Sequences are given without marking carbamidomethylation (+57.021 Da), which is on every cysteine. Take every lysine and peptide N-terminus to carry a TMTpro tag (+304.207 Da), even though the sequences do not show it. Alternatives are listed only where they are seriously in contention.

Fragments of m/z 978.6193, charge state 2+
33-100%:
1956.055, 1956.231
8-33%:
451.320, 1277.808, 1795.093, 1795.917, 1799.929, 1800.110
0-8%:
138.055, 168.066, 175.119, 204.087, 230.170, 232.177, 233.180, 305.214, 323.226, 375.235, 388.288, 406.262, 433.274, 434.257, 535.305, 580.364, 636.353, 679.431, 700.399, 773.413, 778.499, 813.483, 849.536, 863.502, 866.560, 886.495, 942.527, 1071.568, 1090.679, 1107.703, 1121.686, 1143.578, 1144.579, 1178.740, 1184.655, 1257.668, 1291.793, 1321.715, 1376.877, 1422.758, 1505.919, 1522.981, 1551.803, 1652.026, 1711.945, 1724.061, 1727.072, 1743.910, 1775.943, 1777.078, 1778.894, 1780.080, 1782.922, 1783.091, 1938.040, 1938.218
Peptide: EKLQAVVEK
Confidence: almost certain
Not ruled out: nothing close
Modifications: only the fixed ones
Calculated mass: 1955.2237 Da
Precursor error: +0.2 ppm
Intensity explained: 44%
Cleavages seen: 7 of 8
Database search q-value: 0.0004
Protein: Saccharopine dehydrogenase-like oxidoreductase (SCCPDH, A0A9F2WF51)
Position in protein: 49-57
Organism: Python bivittatus
Precursor neutral mass: 1955.224 Da
Residues the ladder does not order: L3-Q4
Fragment matches:
  305.214 cleaved tag
  406.262 a1
  434.257 b1
  451.320 y1
  580.364 y2
  679.431 y3
  778.499 y4
  849.536 y5
  866.560 b2
  1090.679 y7
  1107.703 b4
  1178.740 b5
  1277.808 b6
  1376.877 b7
  1505.919 b8
  1522.981 y8
  1956.231 p

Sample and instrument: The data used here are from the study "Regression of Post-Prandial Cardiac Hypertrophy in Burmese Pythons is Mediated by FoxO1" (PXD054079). The material is from Python bivittatus. Conditions of this sample: material: heart ventricle tissue; mixed: pooled feeding timepoints (TMT multiplex). The protease here was trypsin. Note that the instrument was Q Exactive HF-X. These are deconvoluted peaks, so an ion of higher charge, the precursor included, can appear at its 1+ m/z.